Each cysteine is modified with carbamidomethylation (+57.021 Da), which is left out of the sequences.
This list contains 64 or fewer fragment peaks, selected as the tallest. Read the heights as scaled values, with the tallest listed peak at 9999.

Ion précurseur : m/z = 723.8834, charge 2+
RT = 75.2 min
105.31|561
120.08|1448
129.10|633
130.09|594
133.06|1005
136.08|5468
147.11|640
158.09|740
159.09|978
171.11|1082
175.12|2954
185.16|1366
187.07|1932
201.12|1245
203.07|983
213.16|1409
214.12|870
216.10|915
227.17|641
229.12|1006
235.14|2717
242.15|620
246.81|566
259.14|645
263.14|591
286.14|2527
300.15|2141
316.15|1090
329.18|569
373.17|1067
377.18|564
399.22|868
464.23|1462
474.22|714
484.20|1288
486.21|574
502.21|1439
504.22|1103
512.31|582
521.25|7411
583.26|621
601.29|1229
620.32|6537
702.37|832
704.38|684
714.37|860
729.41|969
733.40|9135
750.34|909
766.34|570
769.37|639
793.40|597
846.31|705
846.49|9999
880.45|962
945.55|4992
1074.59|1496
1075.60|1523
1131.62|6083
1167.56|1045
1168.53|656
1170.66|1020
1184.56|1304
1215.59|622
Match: SDIGEVILVGGMTR - 99%
Modifications: none; Calculated mass: 1445.7548 Da; Share of listed intensity explained: 71%; Species: Homo sapiens; Measured neutral mass: 1445.752 Da
Peak labels:
| m/z | ion |
|---|---|
| 158.09 | y1-NH3 |
| 171.11 | int IG |
| 175.12 | y1 |
| 185.16 | int VI-CO |
| 187.07 | int GE |
| 201.12 | int DI-CO |
| 203.07 | b2 |
| 213.16 | int VI |
| 214.12 | int VGG |
| 227.17 | int IL |
| 229.12 | int DI |
| 259.14 | y2-NH3 |
| 286.14 | int DIG |
| 300.15 | int IGE |
| 316.15 | b3 |
| 373.17 | b4 |
| 399.22 | int IGEV |
| 464.23 | y4 |
| 474.22 | a5 |
| 484.20 | b5-H2O |
| 502.21 | b5 |
| 504.22 | y5-NH3 |
| 521.25 | y5 |
| 601.29 | b6 |
| 620.32 | y6 |
| 714.37 | b7 |
| 733.40 | y7 |
| 846.49 | y8 |
| 945.55 | y9 |
| 1074.59 | y10 |
| 1075.60 | y10 13C |
| 1131.62 | y11 |

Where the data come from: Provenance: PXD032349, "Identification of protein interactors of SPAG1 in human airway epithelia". Species sampled: Homo sapiens. Proteins were subjected to digestion with trypsin. Mass spectrometer: Q Exactive HF. Fragmentation method: HCD.